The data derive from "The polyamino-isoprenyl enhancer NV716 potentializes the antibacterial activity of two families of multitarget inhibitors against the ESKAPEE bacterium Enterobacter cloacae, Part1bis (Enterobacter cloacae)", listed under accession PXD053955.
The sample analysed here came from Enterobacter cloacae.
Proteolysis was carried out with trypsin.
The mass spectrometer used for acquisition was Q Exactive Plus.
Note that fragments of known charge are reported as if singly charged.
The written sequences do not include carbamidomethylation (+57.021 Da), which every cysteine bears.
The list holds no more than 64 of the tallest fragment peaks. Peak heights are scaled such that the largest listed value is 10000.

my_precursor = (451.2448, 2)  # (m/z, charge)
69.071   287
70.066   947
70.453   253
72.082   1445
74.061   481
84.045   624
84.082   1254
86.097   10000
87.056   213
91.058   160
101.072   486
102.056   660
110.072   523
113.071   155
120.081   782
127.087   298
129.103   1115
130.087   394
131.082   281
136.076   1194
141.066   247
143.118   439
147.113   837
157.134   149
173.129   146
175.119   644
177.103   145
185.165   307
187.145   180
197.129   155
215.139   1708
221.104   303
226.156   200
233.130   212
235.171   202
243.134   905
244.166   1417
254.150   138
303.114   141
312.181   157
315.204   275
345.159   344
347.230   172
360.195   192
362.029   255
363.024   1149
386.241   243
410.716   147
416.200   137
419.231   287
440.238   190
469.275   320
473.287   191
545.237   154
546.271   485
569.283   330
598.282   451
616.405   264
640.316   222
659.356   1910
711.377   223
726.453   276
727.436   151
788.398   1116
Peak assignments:
70.066 imm P
84.045 imm E-H2O
84.082 imm K-NH3
86.097 imm L/I
102.056 imm E
129.103 y1-H2O
130.087 y1-NH3
147.113 y1
215.139 a2
226.156 y2-H2O
243.134 b2
244.166 y2
303.114 internal CAA
315.204 y3
345.159 internal LCA
386.241 y4
416.200 internal LCAA
546.271 y5
640.316 b6-H2O
659.356 y6
788.398 y7
Candidate: IELCAAPK [very high, 99%]
Elemental formula: C39H68N10O12S; Intensity explained: 63%; Bonds covered: 7 of 7